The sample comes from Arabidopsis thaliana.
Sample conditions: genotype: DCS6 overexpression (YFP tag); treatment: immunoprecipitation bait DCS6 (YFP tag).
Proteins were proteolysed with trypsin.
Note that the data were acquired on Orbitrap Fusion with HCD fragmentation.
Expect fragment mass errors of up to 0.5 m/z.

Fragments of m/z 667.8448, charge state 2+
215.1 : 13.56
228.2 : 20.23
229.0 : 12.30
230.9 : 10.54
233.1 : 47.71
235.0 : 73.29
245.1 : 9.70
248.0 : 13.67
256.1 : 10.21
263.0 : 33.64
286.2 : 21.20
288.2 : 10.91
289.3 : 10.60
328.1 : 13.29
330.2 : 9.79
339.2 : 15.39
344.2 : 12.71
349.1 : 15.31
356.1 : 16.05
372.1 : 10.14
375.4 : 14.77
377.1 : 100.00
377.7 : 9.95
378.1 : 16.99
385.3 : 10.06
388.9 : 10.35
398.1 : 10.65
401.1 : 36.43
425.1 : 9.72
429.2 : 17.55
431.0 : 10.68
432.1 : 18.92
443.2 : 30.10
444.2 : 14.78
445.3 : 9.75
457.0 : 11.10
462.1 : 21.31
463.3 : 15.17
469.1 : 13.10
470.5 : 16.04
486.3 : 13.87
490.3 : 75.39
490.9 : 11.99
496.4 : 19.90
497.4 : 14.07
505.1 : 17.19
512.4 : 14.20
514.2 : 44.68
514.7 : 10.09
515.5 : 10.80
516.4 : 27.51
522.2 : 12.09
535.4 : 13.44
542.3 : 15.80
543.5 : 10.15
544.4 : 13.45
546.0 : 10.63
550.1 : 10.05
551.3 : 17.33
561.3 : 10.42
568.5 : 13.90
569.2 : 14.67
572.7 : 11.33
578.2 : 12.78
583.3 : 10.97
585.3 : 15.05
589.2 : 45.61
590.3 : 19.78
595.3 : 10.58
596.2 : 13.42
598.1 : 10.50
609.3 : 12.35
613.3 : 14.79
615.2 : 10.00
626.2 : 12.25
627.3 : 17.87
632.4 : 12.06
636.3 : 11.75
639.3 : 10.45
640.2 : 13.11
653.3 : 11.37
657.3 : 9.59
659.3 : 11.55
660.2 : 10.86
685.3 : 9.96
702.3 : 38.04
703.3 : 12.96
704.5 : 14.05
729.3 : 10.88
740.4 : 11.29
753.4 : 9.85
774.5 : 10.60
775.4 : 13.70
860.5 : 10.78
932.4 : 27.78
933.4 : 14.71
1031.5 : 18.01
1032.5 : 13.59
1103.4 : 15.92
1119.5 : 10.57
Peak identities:
mz,ion
377.1,b3
490.3,b4
235.0,a2
233.1,y2
589.2,b5
702.3,b6
263.0,b2
932.4,b8
590.3,b5 isotope
1031.5,b9
349.1,a3
933.4,b8 isotope
1032.5,b9 isotope
215.1,y2-H2O
703.3,b6 isotope
561.3,a5
615.2,y6-H2O
685.3,b6-NH3
245.1,b2-H2O
Matches:
1. DFNIVLDDVAIT: confident
Modified residues: none
Chemical formula: C60H95N13O21
Calculated monoisotopic mass: 1333.6765 Da
Bonds covered: 8 of 11
Taxon: Arabidopsis thaliana
Specificity: one end was not made by the enzyme
Residues whose order the peaks leave open: D1-F2, I11-T12